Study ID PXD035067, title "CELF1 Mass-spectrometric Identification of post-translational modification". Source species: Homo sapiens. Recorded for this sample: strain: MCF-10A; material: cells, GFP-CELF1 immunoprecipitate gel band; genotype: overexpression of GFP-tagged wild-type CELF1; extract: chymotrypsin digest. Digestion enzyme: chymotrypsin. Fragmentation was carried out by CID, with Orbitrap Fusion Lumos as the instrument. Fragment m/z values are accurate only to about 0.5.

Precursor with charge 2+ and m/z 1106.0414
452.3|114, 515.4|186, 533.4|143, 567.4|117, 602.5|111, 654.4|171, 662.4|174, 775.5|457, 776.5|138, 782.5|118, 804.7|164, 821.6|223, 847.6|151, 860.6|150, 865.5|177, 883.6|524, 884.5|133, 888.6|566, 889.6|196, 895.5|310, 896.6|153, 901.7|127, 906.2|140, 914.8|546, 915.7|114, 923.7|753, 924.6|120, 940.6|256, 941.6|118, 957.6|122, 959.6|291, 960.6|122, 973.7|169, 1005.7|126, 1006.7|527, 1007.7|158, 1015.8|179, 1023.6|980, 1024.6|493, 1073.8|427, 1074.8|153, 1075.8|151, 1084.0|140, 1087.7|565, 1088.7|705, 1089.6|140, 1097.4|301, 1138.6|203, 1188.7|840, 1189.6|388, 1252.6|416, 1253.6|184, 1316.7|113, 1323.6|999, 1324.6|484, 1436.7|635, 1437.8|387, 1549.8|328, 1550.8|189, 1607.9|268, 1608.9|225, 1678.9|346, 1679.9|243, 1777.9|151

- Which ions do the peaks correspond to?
    895.5 y8
  1023.6 y9
  1138.6 y10
  1252.6 y11
  1323.6 y12
  1436.7 y13
  1549.8 y14
  1678.9 y15
  1777.9 y16
  533.4 b5
  662.4 b6
  775.5 b7
  888.6 b8
  959.6 b9
  1073.8 b10
  1188.7 b11
  1316.7 b12
  923.7 b17^2
  1015.8 b19^2
  515.4 b5-H2O
  860.6 a8
  1097.4 p-H2O^2
  776.5 b7+i
  889.6 b8+i
  896.6 y8+i
  960.6 b9+i
  1024.6 y9+i
  1074.8 b10+i
  1189.6 b11+i
  1253.6 y11+i
  1324.6 y12+i
  1437.8 y13+i
  1550.8 y14+i
  1679.9 y15+i

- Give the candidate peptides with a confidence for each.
  (-17.03)-QHGKVEIIANDQGNRTTPSY, probability 0.99

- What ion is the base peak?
  Ion: y12. m/z: 1323.6. Corresponds to the last 12 residues (ANDQGNRTTPSY), charge 1+.

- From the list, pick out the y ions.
  y8, y9, y10, y11, y12, y13, y14, y15 and y16.

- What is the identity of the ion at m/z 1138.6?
  m/z 1138.6 is assigned as y10, that is, the last 10 residues (DQGNRTTPSY), charge 1+.